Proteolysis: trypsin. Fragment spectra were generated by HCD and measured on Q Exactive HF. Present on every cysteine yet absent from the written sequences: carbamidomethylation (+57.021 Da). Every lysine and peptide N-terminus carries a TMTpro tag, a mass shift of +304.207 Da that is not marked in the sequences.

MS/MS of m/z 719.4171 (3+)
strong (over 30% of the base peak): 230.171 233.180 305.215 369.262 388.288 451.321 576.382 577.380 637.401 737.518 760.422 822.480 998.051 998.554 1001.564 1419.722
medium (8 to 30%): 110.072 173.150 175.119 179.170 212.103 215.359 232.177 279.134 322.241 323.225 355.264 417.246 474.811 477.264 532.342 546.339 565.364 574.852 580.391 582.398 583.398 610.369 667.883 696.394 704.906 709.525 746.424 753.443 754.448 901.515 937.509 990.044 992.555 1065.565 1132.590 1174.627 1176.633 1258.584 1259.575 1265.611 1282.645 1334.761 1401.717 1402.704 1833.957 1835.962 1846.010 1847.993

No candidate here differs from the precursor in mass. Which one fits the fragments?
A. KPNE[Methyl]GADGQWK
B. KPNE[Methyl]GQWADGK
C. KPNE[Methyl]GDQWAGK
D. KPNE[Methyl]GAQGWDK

Selected: A, KPNE[Methyl]GADGQWK.

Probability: 0.90
Labelled peaks:
212.103	int. PN
305.215	cleaved tag
369.262	b1++
451.321	y1+
474.811	b3++
546.339	b4++
574.852	b5++
610.369	b6++
637.401	y2+
667.883	b7++
696.394	b8++
709.525	a1+
737.518	b1+
760.422	b9++
822.480	y4+
937.509	y5+
1065.565	y7+
1334.761	b7+
1401.717	y10-H2O+
1402.704	y10-NH3+
1419.722	y10+